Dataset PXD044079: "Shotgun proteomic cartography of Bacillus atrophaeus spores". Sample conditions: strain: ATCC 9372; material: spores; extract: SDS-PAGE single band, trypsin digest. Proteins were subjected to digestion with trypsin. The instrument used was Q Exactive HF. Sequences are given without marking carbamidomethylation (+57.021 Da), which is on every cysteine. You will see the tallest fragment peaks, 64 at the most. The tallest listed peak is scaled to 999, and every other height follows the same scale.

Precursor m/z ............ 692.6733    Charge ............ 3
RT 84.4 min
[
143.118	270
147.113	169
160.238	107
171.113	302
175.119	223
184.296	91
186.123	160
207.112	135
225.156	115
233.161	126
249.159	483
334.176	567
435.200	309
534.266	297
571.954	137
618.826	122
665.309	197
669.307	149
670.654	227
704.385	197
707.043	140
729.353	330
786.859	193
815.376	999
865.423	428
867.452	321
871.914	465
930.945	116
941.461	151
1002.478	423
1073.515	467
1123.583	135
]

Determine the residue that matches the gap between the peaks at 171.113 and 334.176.
Here the gap is 163.063, a match for tyrosine (Y) with its residue mass of 163.063.

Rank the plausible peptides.
VAYIGDGNNVAHSLMVGCAK (0.99)

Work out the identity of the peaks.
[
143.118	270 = a_2+
147.113	169 = y_1+
160.238	107 = unassigned
171.113	302 = b_2+
175.119	223 = unassigned
184.296	91 = unassigned
186.123	160 = unassigned
207.112	135 = unassigned
225.156	115 = unassigned
233.161	126 = unassigned
249.159	483 = unassigned
334.176	567 = b_3+
435.200	309 = y_4+
534.266	297 = y_5+
571.954	137 = unassigned
618.826	122 = unassigned
665.309	197 = y_6+
669.307	149 = unassigned
670.654	227 = unassigned
704.385	197 = unassigned
707.043	140 = unassigned
729.353	330 = y_14++
786.859	193 = y_15++
815.376	999 = y_16++
865.423	428 = y_8+
867.452	321 = unassigned
871.914	465 = y_17++
930.945	116 = unassigned
941.461	151 = unassigned
1002.478	423 = y_9+
1073.515	467 = y_10+
1123.583	135 = unassigned
]

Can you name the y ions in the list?
y1, y4, y5, y6, y8, y9, y10, y14, y15, y16 and y17.